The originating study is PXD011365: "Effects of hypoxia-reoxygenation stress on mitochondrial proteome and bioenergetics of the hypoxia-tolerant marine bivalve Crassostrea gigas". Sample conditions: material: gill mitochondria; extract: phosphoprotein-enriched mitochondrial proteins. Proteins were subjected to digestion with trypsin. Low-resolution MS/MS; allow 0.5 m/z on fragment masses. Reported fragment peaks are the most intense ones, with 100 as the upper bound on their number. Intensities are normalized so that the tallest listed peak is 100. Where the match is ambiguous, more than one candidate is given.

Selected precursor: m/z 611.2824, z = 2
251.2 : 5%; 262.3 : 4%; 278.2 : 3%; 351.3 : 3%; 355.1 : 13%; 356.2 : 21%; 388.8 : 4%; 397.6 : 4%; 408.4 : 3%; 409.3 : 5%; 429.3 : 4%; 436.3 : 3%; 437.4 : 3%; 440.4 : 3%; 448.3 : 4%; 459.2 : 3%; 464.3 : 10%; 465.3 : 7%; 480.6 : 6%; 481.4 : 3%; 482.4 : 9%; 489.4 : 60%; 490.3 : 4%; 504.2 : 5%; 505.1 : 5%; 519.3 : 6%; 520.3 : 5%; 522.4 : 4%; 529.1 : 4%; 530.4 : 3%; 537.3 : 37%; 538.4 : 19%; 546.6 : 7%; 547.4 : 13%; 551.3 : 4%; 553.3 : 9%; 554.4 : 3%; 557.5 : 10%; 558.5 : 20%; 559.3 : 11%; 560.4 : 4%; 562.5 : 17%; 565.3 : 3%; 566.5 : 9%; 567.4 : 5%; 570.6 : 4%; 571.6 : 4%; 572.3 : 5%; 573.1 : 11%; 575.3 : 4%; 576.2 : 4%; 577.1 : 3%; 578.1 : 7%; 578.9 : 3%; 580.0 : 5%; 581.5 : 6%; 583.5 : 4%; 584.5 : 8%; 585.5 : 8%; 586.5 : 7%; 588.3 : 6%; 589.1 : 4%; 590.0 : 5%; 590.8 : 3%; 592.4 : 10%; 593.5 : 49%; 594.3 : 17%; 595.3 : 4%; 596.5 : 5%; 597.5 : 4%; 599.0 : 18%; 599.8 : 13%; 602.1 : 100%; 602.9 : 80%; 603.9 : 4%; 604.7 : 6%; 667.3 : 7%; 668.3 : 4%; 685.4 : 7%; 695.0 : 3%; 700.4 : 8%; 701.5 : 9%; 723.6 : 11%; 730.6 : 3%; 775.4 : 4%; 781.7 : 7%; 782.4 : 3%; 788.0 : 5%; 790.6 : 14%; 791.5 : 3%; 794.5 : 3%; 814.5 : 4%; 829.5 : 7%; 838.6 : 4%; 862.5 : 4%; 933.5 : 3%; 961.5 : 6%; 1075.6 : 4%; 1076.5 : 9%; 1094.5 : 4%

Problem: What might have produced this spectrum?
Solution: EDYNYPHRK
Certainty: very likely, 90%

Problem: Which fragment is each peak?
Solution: 602.1 parent-H2O++; 489.4 y7++; 537.3 y4; 700.4 y5; 667.3 b5-H2O; 685.4 b5; 505.1 b4-NH3; 504.2 b4-H2O; 814.5 y6

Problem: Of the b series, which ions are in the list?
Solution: b5.